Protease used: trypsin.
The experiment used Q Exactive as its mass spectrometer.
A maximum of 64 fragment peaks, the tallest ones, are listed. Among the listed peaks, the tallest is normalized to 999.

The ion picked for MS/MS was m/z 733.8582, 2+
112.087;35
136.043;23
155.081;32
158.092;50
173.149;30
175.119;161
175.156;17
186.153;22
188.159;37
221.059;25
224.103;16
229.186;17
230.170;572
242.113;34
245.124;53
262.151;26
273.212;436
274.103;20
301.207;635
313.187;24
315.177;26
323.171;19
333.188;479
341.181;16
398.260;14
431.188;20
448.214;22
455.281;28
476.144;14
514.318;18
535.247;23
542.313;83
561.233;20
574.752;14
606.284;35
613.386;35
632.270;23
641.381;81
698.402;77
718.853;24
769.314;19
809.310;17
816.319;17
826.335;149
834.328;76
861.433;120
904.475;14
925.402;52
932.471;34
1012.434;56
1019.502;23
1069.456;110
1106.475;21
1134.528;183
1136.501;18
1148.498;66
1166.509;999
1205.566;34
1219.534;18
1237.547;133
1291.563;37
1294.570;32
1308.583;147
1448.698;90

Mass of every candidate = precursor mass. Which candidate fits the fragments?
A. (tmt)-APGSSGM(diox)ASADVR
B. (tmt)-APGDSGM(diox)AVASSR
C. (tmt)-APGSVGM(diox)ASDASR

C - (tmt)-APGSVGM(diox)ASDASR. Looking at matched b and y ions, we get 9 for A, 9 for B and 23 for C.

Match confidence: good
Peaks accounted for:
mz,ion
1166.509,y12
301.207,b1
230.170,tag ion
333.188,y3
273.212,a1
1134.528,b10
175.119,y1
826.335,y8
861.433,b7
1069.456,y11
542.313,b4
641.381,b5
698.402,b6
1148.498,y12-H2O
1012.434,y10
245.124,y2-NH3
925.402,y9
158.092,y1-NH3
613.386,a5
112.087,Imm-R-NH3
606.284,y6
932.471,b8
242.113,int. PGS
1205.566,b11
155.081,int. PG
455.281,b3
262.151,y2
315.177,y3-H2O
221.059,int. GM(diox)
535.247,y5
1019.502,b9
448.214,y4
561.233,int. PGSVGM(diox)
431.188,y4-NH3
274.103,int. ASD
769.314,y7
514.318,a4
809.310,y8-NH3
341.181,int. PGSV
224.103,int. PGS-H2O
574.752,y12-H2O(2+)
904.475,a8
398.260,b2